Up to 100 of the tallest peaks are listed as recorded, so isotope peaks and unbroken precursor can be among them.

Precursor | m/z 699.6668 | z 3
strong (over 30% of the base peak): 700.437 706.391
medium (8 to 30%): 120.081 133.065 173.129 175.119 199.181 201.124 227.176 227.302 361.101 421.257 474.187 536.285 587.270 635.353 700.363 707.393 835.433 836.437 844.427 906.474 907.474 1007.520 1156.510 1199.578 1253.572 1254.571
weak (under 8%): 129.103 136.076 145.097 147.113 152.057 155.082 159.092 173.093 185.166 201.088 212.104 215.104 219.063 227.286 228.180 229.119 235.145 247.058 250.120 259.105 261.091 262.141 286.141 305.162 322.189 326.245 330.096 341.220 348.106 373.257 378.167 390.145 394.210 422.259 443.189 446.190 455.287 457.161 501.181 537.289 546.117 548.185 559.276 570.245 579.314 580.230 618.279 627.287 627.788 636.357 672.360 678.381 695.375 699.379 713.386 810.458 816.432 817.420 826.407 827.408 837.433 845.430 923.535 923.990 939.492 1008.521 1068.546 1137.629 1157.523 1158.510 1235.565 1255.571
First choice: LLVEGSNMPC(+45.99)TAEAVDVFR
How sure: high
Not ruled out: n/a
Chemical formula: C89H145N23O29S3 | Calculated mass: 2095.9741 Da | Error: +2.1 ppm | Bonds covered: 15 of 18 | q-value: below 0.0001 | Neutral mass: 2095.979 Da | Order not shown by the fragments: G5-N7
Explained peaks: 706.391 y6; 536.285 y4; 835.433 y7; 635.353 y5; 199.181 a2; 1253.572 y11; 227.176 b2; 906.474 y8; 421.257 y3; 844.427 b8; 1007.520 y9; 707.393 y6 M+1; 836.437 y7 M+1; 1254.571 y11 M+1; 907.474 y8 M+1; 201.124 VE-CO internal; 175.119 y1; 1156.510 y10; 120.081 F immonium; 845.430 b8 M+1; 326.245 b3; 322.189 y2; 713.386 b7; 348.106 PC(+45.99)T internal; 330.096 PC(+45.99)T-H2O internal; 173.093 TA internal; 1157.523 y10 M+1; 1008.521 y9 M+1; 201.088 AE internal; 537.289 y4 M+1; 219.063 PC(+45.99)-CO internal; 636.357 y5 M+1; 247.058 PC(+45.99) internal; 627.287 y11++; 695.375 b7-H2O; 548.185 PC(+45.99)TAE internal; 817.420 y7-H2O; 229.119 VE internal; 570.245 y10-NH3++; 827.408 b8-NH3; 1235.565 y11-H2O; 305.162 y2-NH3; 422.259 y3 M+1; 1255.571 y11 M+2; 286.141 VEG internal; 837.433 y7 M+2; 145.097 TA-CO internal; 215.104 VD internal; 155.082 TA-H2O internal; 390.145 GSNM internal; 627.788 y11++ M+1; 259.105 GSN internal; 455.287 b4; 816.432 a8; 228.180 b2 M+1; 618.279 y11-H2O++

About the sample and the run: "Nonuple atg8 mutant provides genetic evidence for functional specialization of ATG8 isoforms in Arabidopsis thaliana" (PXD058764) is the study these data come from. The sample was sourced from Arabidopsis thaliana. Experimental condition: strain: Col-0; material: seedlings, 7-day-old; extract: streptavidin pull-down of biotinylated proteins, on-bead trypsin digest. Proteins were subjected to digestion with trypsin. Fragmentation by HCD; spectra measured on Orbitrap Exploris 480.